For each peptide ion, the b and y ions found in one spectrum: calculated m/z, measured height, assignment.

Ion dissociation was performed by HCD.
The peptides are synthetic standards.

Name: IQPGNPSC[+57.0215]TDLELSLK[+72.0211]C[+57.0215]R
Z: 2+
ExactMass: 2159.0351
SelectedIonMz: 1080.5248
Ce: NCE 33
mz: [175.12,242.15,882.92,1312.58,1764.83]
intensity: [0.87,0.22,0.47,0.43,1.00]
label: ["y1","b2","y14++","b12","y14"]

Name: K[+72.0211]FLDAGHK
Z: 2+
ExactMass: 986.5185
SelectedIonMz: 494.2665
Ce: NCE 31
mz: [147.11,284.17,324.17,341.19,348.19,412.23,421.21,461.28,527.26,576.30,640.34,647.34,704.36,787.41,841.42]
intensity: [0.26,0.21,0.01,0.10,0.41,0.49,0.02,0.16,0.44,0.06,1.00,0.02,0.02,0.50,0.03]
label: ["y1","y2","b5++","y3","b2","y4","b7++","b3","y5","b4","y6","b5","b6","y7","b7"]

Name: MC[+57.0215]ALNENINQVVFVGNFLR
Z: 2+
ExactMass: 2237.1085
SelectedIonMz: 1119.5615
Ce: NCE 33
mz: [175.12,288.20,292.08,363.12,606.34,705.40,719.29,852.47,951.54,1050.61,1178.67,1292.71,1405.80,1519.84,1648.88,1762.92]
intensity: [0.48,0.11,0.32,0.72,0.91,0.36,0.11,0.81,0.64,0.36,0.37,1.00,0.34,0.47,0.27,0.36]
label: ["y1","y2","b2","b3","y5","y6","b6","y7","y8","y9","y10","y11","y12","y13","y14","y15"]

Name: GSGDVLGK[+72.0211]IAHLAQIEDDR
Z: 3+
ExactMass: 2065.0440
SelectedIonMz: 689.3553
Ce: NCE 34
mz: [145.06,175.12,290.15,317.11,388.18,405.17,416.18,534.22,548.77,584.29,640.83,647.30,740.89,769.40,775.36,825.94,846.40,875.48,959.48,961.50,1096.54,1167.58,1280.66,1537.80]
intensity: [0.29,0.63,0.95,0.50,0.24,0.16,0.21,0.14,0.26,0.14,0.14,0.16,0.12,1.00,0.20,0.59,0.79,0.20,0.65,0.19,0.54,0.62,0.21,0.05]
label: ["b2","y1","y2","b4","y6++","y3","b5","y4","y9++","y10++","y11++","y5","y12++","y13++","y6","y14++","y7","y15++","y8","y17++","y9","y10","y11","y13"]

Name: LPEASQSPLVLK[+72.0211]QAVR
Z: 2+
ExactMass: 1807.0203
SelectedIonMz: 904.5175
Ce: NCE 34
mz: [175.12,211.14,274.19,340.19,345.22,411.22,473.28,498.26,548.35,626.31,673.40,699.41,713.35,786.48,847.98,885.55,998.64,1022.55,1095.69,1182.72,1310.78,1397.81,1468.85,1597.89]
intensity: [0.18,0.17,0.06,0.16,0.05,0.12,0.09,0.06,0.01,0.04,0.13,0.04,0.07,0.23,0.10,0.13,0.09,0.02,1.00,0.62,0.27,0.37,0.26,0.18]
label: ["y1","b2","y2","b3","y3","b4","y4","b5","y9++","b6","y5","y12++","b7","y6","y15++","y7","y8","b10","y9","y10","y11","y12","y13","y14"]

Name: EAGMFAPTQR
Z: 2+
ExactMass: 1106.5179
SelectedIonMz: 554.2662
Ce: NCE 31
mz: [175.12,201.09,258.11,286.66,303.18,360.20,389.15,404.23,425.72,501.28,536.22,572.32,607.25,704.31,719.38,850.42,907.45,933.41,978.48]
intensity: [0.16,0.13,0.39,0.03,0.02,0.02,0.06,0.02,0.01,1.00,0.01,0.81,0.01,0.01,0.90,0.07,0.32,0.01,0.01]
label: ["y1","b2","b3","y5++","y2","y6++","b4","y3","y7++","y4","b5","y5","b6","b7","y6","y7","y8","b9","y9"]

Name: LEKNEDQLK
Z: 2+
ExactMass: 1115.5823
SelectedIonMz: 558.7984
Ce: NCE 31
mz: [147.11,243.13,260.20,365.17,371.23,388.26,502.26,503.28,614.31,632.33,746.37,857.40,874.46,970.48,1003.51]
intensity: [1.00,0.20,0.20,0.04,0.41,0.12,0.07,0.14,0.03,0.41,0.69,0.04,0.60,0.09,0.10]
label: ["y1","b2","y2","b6++","b3","y3","y8++","y4","b5","y5","y6","b7","y7","b8","y8"]

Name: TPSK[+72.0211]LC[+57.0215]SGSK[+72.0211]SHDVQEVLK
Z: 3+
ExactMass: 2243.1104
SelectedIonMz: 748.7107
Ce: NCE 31
mz: [147.11,199.11,260.20,286.14,484.26,486.26,495.73,595.79,616.37,627.84,671.35,699.86,707.84,715.43,743.38,830.46,878.91,967.52,1054.55,1072.04,1254.67]
intensity: [1.00,0.25,0.10,0.07,0.19,0.25,0.07,0.03,0.26,0.06,0.02,0.16,0.03,0.05,0.37,0.04,0.02,0.03,0.15,0.11,0.04]
label: ["y1","b2","y2","b3","y8++","b4","b9++","b10++","y5","y10++","y11++","y12++","b12++","y6","y13++","y7","b15++","y8","y9","y18++","y10"]

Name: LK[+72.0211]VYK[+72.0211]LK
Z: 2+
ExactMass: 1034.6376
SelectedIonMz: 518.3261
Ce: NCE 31
mz: [147.11,260.20,314.21,361.73,388.73,413.28,460.31,461.78,576.34,623.38,722.44,776.46,889.54,922.56]
intensity: [0.29,0.22,0.56,0.01,0.01,0.16,0.25,0.13,0.03,0.44,1.00,0.03,0.01,0.33]
label: ["y1","y2","b2","y5++","b5++","b3","y3","y6++","b4","y4","y5","b5","b6","y6"]

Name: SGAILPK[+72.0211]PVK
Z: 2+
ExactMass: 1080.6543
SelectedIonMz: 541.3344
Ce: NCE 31
mz: [145.06,147.11,216.10,246.18,320.71,329.18,343.23,370.22,377.25,433.79,442.27,539.32,543.35,640.40,753.49,836.49,866.57,937.61,994.63]
intensity: [0.26,0.46,0.57,0.04,0.10,0.54,0.50,0.07,0.04,0.03,0.08,0.01,0.06,1.00,0.51,0.02,0.14,0.02,0.01]
label: ["b2","y1","b3","y2","y5++","b4","y3","b7++","y6++","y7++","b5","b6","y4","y5","y6","b8","y7","y8","y9"]

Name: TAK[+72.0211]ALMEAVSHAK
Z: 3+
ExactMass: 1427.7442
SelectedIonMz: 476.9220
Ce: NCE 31
mz: [147.11,173.09,187.11,218.15,306.68,355.21,371.20,373.21,436.72,442.24,444.25,528.78,541.31,557.33,606.31,612.35,688.37,741.39,817.41,872.43,985.51,1056.55]
intensity: [1.00,0.07,0.07,0.19,0.01,0.49,0.19,0.47,0.01,0.20,0.30,0.02,0.19,0.12,0.23,0.34,0.06,0.28,0.04,0.13,0.04,0.04]
label: ["y1","b2","b3++","y2","y6++","y3","y7++","b3","y8++","y4","b4","y10++","y5","b5","b11++","y6","b6","y7","b7","y8","y9","y10"]